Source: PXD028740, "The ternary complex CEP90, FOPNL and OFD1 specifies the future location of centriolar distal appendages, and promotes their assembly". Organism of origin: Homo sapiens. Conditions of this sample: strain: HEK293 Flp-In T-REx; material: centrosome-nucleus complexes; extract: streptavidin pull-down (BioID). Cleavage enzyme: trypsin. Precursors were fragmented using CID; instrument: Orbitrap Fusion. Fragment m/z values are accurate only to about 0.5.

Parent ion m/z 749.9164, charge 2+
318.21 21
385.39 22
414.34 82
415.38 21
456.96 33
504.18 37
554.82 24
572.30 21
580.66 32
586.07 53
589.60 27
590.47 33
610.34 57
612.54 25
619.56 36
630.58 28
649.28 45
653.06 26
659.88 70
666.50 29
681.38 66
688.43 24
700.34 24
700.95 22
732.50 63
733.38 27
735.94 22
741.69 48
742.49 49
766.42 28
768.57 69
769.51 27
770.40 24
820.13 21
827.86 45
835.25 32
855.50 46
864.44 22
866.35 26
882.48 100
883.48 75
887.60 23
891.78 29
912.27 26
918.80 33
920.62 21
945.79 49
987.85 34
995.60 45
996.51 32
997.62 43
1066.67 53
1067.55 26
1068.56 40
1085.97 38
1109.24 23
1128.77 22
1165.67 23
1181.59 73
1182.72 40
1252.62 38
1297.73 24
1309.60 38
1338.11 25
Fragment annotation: b3 318.21, y4 414.34, y4 iso1 415.38, b5 504.18, y6 610.34, y7 681.38, y8 768.57, y8 iso1 769.51, y9-18 864.44, y9 882.48, y10 995.60, y10 iso1 996.51, y11 1066.67, b12-17 1165.67, y12 1181.59
Potential peptides: {"GFLDALNSAPVPGIK": 0.99}
Mods: none | Calculated mass: 1497.8191 Da | Cleavages seen: 8 of 14 | Taxon: Homo sapiens | Measured neutral mass: 1497.818 Da